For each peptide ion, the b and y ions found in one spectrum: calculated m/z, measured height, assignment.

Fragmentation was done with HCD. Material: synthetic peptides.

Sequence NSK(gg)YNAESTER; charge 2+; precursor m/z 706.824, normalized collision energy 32
peak(175.119, 70) = y1
peak(202.082, 20) = b2
peak(304.162, 30) = y2
peak(405.209, 60) = y3
peak(444.220, 170) = b3
peak(485.217, 10) = y8^2
peak(492.241, 180) = y4
peak(606.286, 140) = y9^2
peak(607.283, 30) = b4
peak(621.284, 200) = y5
peak(649.802, 120) = y10^2
peak(692.321, 270) = y6
peak(792.363, 20) = b6
peak(806.364, 590) = y7
peak(969.427, 1000) = y8
peak(1211.565, 90) = y9
peak(1298.597, 10) = y10

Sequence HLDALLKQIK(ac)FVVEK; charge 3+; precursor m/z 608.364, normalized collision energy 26
peak(147.113, 180) = y1
peak(251.150, 490) = b2
peak(276.155, 190) = y2
peak(366.177, 70) = b3
peak(375.224, 140) = y3
peak(396.237, 40) = y6^2
peak(437.214, 90) = b4
peak(452.779, 60) = y7^2
peak(460.272, 180) = b8^2
peak(474.292, 80) = y4
peak(516.808, 270) = y8^2
peak(550.298, 300) = b5
peak(580.856, 200) = y9^2
peak(601.866, 150) = b10^2
peak(621.361, 200) = y5
peak(637.398, 80) = y10^2
peak(663.382, 560) = b6
peak(675.401, 180) = b11^2
peak(693.940, 40) = y11^2
peak(724.935, 250) = b12^2
peak(729.458, 180) = y12^2
peak(774.469, 150) = b13^2
peak(786.972, 1000) = y13^2
peak(791.466, 510) = y6
peak(838.990, 120) = b14^2
peak(843.514, 520) = y14^2
peak(904.550, 310) = y7
peak(919.536, 30) = b8
peak(1032.620, 260) = b9
peak(1160.704, 60) = y9

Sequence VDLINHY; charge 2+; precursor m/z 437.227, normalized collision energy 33
peak(182.081, 846) = y1
peak(215.103, 517) = b2
peak(319.140, 1000) = y2
peak(328.187, 66) = b3
peak(433.183, 670) = y3
peak(546.267, 319) = y4
peak(659.351, 396) = y5
peak(774.378, 494) = y6

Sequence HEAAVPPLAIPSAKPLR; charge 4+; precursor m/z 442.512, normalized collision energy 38
peak(175.119, 160) = y1
peak(267.109, 350) = b2
peak(288.203, 20) = y2
peak(336.214, 30) = y6^2
peak(338.146, 240) = b3
peak(384.740, 240) = y7^2
peak(385.256, 330) = y3
peak(409.183, 550) = b4
peak(441.282, 20) = y8^2
peak(476.801, 20) = y9^2
peak(508.251, 470) = b5
peak(513.351, 60) = y4
peak(533.343, 20) = y10^2
peak(584.388, 80) = y5
peak(671.420, 160) = y6
peak(768.473, 1000) = y7
peak(881.557, 80) = y8
peak(952.594, 140) = y9
peak(1065.678, 30) = y10

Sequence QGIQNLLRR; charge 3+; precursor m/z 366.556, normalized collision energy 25
peak(175.119, 160) = y1
peak(186.087, 20) = b2
peak(222.656, 40) = y3^2
peak(279.198, 110) = y4^2
peak(299.171, 50) = b3
peak(336.219, 640) = y5^2
peak(400.248, 1000) = y6^2
peak(444.304, 20) = y3
peak(456.791, 260) = y7^2
peak(462.275, 40) = b8^2
peak(485.301, 380) = y8^2

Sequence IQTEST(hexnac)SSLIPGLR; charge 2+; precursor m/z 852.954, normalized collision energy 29
peak(175.119, 40) = y1
peak(242.150, 380) = b2
peak(343.198, 70) = b3
peak(345.224, 10) = y3
peak(442.277, 1000) = y4
peak(472.240, 40) = b4
peak(555.361, 120) = y5
peak(668.445, 60) = y6
peak(755.477, 170) = y7
peak(842.509, 150) = y8
peak(1146.636, 20) = y9
peak(1233.668, 50) = y10
peak(1463.759, 90) = y12

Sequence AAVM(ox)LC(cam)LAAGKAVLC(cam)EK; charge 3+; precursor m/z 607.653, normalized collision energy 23
peak(143.081, 105) = b2
peak(242.150, 128) = b3
peak(389.185, 105) = b4
peak(452.750, 47) = y8^2
peak(488.268, 47) = y9^2
peak(502.269, 35) = b5
peak(523.787, 47) = y10^2
peak(549.270, 35) = y4
peak(580.329, 47) = y11^2
peak(587.310, 23) = b12^2
peak(648.339, 23) = y5
peak(660.344, 291) = y12^2
peak(716.886, 558) = y13^2
peak(719.376, 47) = y6
peak(775.384, 12) = b7
peak(790.404, 1000) = y14^2
peak(839.938, 477) = y15^2
peak(846.421, 12) = b8
peak(875.457, 35) = y16^2
peak(904.492, 23) = y8
peak(917.458, 12) = b9
peak(975.529, 12) = y9

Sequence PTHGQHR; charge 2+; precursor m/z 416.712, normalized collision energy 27
peak(175.119, 130) = y1
peak(199.108, 70) = b2
peak(312.178, 40) = y2
peak(317.662, 1000) = y5^2
peak(336.167, 20) = b3
peak(368.186, 410) = y6^2
peak(440.236, 40) = y3
peak(497.258, 500) = y4
peak(521.247, 10) = b5
peak(634.317, 390) = y5
peak(658.306, 40) = b6
peak(735.365, 160) = y6

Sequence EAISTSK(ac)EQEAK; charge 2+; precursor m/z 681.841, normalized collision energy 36
peak(147.113, 130) = y1
peak(201.087, 1000) = b2
peak(218.150, 220) = y2
peak(314.171, 100) = b3
peak(347.193, 120) = y3
peak(387.703, 30) = y6^2
peak(401.203, 30) = b4
peak(431.219, 50) = y7^2
peak(475.251, 280) = y4
peak(481.743, 20) = y8^2
peak(604.294, 350) = y5
peak(774.399, 270) = y6
peak(861.431, 590) = y7
peak(962.479, 440) = y8
peak(1049.511, 960) = y9
peak(1162.595, 80) = y10

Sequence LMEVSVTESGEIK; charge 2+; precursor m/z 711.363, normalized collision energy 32
peak(147.113, 50) = y1
peak(245.132, 540) = b2
peak(260.197, 100) = y2
peak(374.174, 510) = b3
peak(446.261, 100) = y4
peak(473.243, 50) = b4
peak(533.293, 210) = y5
peak(560.275, 20) = b5
peak(662.336, 160) = y6
peak(763.383, 570) = y7
peak(862.452, 290) = y8
peak(949.484, 1000) = y9
peak(1048.552, 460) = y10
peak(1177.595, 530) = y11
peak(1308.635, 60) = y12

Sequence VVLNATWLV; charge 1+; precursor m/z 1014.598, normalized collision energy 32
peak(199.144, 797) = b2
peak(312.228, 367) = b3
peak(426.271, 354) = b4
peak(497.308, 1000) = b5
peak(598.356, 519) = b6
peak(784.435, 557) = b7

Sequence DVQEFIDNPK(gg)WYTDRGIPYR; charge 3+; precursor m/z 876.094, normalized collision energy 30
peak(175.119, 70) = y1
peak(215.103, 260) = b2
peak(343.161, 270) = b3
peak(381.224, 40) = y6^2
peak(435.235, 80) = y3
peak(438.738, 10) = y7^2
peak(472.204, 280) = b4
peak(489.262, 40) = y8^2
peak(570.793, 100) = y9^2
peak(605.341, 40) = y5
peak(619.272, 100) = b5
peak(663.833, 110) = y10^2
peak(732.356, 20) = b6
peak(761.442, 150) = y6
peak(784.902, 40) = y11^2
peak(833.428, 570) = y12^2
peak(890.450, 930) = y13^2
peak(947.963, 1000) = y14^2
peak(1004.505, 850) = y15^2
peak(1078.040, 970) = y16^2
peak(1142.561, 660) = y17^2
peak(1206.590, 210) = y18^2

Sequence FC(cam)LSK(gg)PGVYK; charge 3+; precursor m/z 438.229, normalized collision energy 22
peak(147.113, 50) = y1
peak(282.163, 380) = y5^2
peak(308.106, 290) = b2
peak(310.176, 150) = y2
peak(375.684, 150) = b5^2
peak(409.245, 30) = y3
peak(421.190, 150) = b3
peak(424.210, 20) = b6^2
peak(446.748, 80) = y7^2
peak(466.266, 130) = y4
peak(502.255, 20) = b8^2
peak(503.290, 250) = y8^2
peak(508.222, 80) = b4
peak(563.319, 1000) = y5
peak(583.305, 130) = y9^2
peak(750.360, 70) = b5
peak(805.457, 10) = y6
peak(892.489, 30) = y7